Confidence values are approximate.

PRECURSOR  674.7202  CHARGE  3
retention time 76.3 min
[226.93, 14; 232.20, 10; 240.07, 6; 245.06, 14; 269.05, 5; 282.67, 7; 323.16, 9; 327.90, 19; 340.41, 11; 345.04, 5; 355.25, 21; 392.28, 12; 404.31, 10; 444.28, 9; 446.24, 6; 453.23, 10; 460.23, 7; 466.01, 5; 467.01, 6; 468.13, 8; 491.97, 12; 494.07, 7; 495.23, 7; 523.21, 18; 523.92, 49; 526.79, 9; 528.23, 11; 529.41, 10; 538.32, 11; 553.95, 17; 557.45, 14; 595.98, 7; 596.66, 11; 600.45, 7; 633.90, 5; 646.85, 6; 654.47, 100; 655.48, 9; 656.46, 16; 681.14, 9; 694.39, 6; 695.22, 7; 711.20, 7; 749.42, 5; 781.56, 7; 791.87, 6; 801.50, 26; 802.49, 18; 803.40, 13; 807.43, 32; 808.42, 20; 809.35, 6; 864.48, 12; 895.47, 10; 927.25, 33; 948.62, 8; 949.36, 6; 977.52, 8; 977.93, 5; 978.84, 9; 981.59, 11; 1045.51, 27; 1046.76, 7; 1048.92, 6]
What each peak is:
| m/z | ion |
|---|---|
| 232.20 | y(2) |
| 444.28 | y(4) |
| 557.45 | y(5) |
| 654.47 | y(6) |
| 327.90 | y(6)++ |
| 801.50 | y(7) |
| 948.62 | y(8) |
| 1045.51 | y(9) |
| 523.21 | y(9)++ |
| 749.42 | y(13)++ |
| 864.48 | b(8) |
| 977.52 | b(9) |
| 655.48 | y(6) 13C |
| 802.49 | y(7) 13C |
Best hit: GLPEKPLELPM(+15.99)FPLVLGR
Assignment confidence: confident
Alternatives: none found
Mass error: +0.2 ppm; Protein match: Probable cinnamyl alcohol dehydrogenase 9 (CAD9, P42734); Protein positions: 278-295; Cleavage: one end was not made by the enzyme; Order not shown by the fragments: G1-K5, P6-E8, V15-L16, G17-R18

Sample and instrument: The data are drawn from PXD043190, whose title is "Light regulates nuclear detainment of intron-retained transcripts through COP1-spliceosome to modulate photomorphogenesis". Source species: Arabidopsis thaliana. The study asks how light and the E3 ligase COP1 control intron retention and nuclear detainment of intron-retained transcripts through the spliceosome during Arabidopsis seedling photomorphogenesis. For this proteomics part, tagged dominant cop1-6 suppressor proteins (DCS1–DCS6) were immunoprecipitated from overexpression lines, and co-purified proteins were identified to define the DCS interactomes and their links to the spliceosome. Sample details: genotype: DCS5 overexpression (YFP tag); treatment: immunoprecipitation bait DCS5 (YFP tag). Protein digestion was performed with trypsin. Spectra were recorded on Orbitrap Fusion using HCD fragmentation. Fragment tolerance: 0.5 m/z.